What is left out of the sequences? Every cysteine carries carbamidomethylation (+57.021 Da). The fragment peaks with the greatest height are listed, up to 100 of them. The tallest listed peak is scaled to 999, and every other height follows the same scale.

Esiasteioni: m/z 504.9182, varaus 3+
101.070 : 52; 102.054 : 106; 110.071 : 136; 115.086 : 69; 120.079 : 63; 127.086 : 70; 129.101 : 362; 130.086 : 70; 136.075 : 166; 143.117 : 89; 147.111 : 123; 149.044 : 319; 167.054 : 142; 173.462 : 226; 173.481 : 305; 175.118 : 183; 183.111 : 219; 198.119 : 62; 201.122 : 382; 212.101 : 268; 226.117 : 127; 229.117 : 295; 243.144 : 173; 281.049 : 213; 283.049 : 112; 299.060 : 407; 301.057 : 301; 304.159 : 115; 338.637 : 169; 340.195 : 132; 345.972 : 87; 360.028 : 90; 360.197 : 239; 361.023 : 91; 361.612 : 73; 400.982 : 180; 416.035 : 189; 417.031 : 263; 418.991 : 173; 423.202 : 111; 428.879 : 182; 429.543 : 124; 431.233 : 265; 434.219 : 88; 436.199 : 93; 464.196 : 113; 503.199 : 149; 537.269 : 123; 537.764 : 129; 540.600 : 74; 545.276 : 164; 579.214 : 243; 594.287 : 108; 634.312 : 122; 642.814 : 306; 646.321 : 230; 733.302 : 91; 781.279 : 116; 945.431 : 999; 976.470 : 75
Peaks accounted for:
* 175.118 = y1+ +R
* 360.197 = y3+ +AN
* 431.233 = y4+ +A
* 545.276 = y5+ +N
* 646.321 = y6+ +T
* 945.431 = y9+ +PSD
* 537.269 = y10++ +K
* 594.287 = y11++ +N
* 642.814 = y12++ +P
* 428.879 = y12+++
* 229.117 = b2+ +LD
* 201.122 = a2+
* 340.195 = internal PNK
Peptide matches:
1. LDPNKPSDTNAANR 0.99
Modifications: none; Monoisotopic mass: 1511.7328 Da; Precursor mass error: -0.0 ppm; Intensity explained: 34%; Bond coverage: 9 of 13; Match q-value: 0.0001; Observed mass: 1511.733 Da

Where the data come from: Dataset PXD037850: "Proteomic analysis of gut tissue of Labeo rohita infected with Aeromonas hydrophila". The sample comes from Labeo rohita. Experimental condition: material: intestine tissue; treatment: vehicle (PBS injection); time: 48 hours post infection. The sample was digested using trypsin. Which instrument and fragmentation? Orbitrap Fusion and HCD.